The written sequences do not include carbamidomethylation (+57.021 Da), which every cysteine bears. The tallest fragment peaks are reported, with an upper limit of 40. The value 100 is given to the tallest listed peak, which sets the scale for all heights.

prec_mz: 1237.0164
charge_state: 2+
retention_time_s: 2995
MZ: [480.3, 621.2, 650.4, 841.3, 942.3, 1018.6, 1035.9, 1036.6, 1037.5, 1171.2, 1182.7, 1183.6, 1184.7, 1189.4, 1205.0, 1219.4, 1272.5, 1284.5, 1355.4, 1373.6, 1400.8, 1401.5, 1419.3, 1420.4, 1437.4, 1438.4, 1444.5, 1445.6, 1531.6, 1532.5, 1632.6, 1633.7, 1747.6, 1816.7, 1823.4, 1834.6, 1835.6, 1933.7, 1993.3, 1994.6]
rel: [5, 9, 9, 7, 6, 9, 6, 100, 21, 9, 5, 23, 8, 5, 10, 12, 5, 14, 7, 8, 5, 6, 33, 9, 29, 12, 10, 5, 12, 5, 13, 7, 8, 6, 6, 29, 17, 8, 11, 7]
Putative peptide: SM(ox)SSMVSDTSCTFPSSDGIFWK, 0.65; alternatively SMSSM(ox)VSDTSCTFPSSDGIFWK, 0.30
These differ only in where the modification sits.
Observed mass: 2472.018 Da
Peak annotations (first sequence): y3 480.3; b6-18 621.2; y5 650.4; b8 841.3; b9 942.3; y9 1036.6; y9 isotope 1037.5; b11-18 1171.2; y10 1183.6; y10 isotope 1184.7; b11 1189.4; b12-18 1272.5; y11 1284.5; b13-18 1419.3; b13-18 isotope 1420.4; b13 1437.4; b13 isotope 1438.4; y12 1444.5; y12 isotope 1445.6; y13 1531.6; y13 isotope 1532.5; y14 1632.6; y14 isotope 1633.7; y15 1747.6; y16-18 1816.7; b17 1823.4; y16 1834.6; y16 isotope 1835.6; y17 1933.7

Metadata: Protease used: trypsin. MS instrument: LTQ Orbitrap | fragmentation: CID. Fragments were measured at unit resolution, so match them within 0.5 m/z.